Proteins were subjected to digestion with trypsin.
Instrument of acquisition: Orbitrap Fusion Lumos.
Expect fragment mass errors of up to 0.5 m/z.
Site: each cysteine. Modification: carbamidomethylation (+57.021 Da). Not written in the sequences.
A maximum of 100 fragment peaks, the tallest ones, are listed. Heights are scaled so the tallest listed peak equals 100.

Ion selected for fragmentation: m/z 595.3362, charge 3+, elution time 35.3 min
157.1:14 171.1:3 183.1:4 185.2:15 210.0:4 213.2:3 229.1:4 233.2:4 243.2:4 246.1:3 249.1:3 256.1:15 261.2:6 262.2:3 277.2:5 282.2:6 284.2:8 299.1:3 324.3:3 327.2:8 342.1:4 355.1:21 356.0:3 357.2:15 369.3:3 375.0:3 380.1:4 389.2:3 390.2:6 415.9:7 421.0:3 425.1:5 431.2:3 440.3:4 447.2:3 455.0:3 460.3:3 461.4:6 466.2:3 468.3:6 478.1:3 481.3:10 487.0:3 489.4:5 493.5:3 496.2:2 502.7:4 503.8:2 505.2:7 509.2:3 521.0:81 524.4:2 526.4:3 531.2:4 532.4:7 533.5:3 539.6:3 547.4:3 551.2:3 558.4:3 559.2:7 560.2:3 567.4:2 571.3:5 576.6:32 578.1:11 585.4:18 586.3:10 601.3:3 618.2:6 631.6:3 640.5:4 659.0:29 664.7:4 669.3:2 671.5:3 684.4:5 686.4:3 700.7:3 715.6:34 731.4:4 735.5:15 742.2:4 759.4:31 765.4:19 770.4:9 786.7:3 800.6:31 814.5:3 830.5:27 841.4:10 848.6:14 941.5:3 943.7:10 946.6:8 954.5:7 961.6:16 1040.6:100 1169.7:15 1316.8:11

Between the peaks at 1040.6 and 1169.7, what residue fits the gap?
Gap of 129.1 observed, consistent with residue mass 129.0 for glutamate (E).

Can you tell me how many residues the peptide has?
16 residues in total.

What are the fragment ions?
| m/z | ion |
|---|---|
| 1040.6 | y9 |
| 521.0 | y9^2 |
| 715.6 | y12^2 |
| 576.6 | y10-H2O^2 |
| 759.4 | y6 |
| 800.6 | y14^2 |
| 659.0 | y11^2 |
| 830.5 | y7 |
| 355.1 | b4 |
| 765.4 | y13^2 |
| 585.4 | y10^2 |
| 185.2 | b2 |
| 256.1 | b3 |
| 1169.7 | y10 |
| 157.1 | a2 or y1-H2O |
| 1316.8 | y11 |
| 841.4 | b8 |
| 943.7 | y8 |
| 954.5 | b9 |
| 468.3 | b5 |
| 356.0 | b4+i |

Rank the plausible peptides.
AIAVLFEPIAPEKTER (confidence 0.99)